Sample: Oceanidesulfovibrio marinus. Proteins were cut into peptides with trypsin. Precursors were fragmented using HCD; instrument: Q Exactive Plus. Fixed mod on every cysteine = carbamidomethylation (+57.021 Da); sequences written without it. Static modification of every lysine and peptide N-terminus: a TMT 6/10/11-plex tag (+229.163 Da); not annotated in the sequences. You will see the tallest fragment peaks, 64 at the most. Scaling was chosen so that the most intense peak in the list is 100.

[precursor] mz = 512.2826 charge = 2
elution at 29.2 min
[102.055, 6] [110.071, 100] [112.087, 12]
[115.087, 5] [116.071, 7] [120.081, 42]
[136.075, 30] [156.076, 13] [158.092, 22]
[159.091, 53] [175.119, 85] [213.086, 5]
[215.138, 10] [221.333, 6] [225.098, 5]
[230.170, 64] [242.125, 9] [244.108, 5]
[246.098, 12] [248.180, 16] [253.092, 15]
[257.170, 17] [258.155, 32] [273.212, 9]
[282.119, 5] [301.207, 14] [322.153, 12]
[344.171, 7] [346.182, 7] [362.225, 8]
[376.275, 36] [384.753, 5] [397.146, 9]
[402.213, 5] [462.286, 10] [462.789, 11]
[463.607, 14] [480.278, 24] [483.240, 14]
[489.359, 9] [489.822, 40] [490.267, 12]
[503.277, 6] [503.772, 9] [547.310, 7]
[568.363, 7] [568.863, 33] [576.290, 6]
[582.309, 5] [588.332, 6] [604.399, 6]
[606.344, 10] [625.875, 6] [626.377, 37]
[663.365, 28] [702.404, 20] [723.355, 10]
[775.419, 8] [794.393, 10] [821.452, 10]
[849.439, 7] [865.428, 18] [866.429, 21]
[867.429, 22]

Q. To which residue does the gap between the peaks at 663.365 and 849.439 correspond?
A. The spacing comes out at 186.074. That corresponds to tryptophan (W), residue mass 186.079.

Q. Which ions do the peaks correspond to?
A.
175.119 y1
230.170 intact tag
159.091 immonium W
120.081 immonium F
663.365 b5
158.092 y1-NH3
301.207 b1
112.087 immonium R-NH3
723.355 y6
821.452 a6
606.344 b4
273.212 a1
503.772 parent-NH3(2+)
344.171 y2-NH3
849.439 b6
576.290 y5
503.277 parent-H2O(2+)
588.332 b4-H2O

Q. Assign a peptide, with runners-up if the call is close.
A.
  AFGTGWR (0.95)

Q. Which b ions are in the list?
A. b1, b4, b5 and b6.

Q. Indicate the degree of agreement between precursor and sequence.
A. That is an error of +0.6 ppm, since the calculated m/z is 512.2823.

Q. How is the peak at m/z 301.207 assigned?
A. Peak m/z 301.207 -> b1: the first residue (A), charge 1+.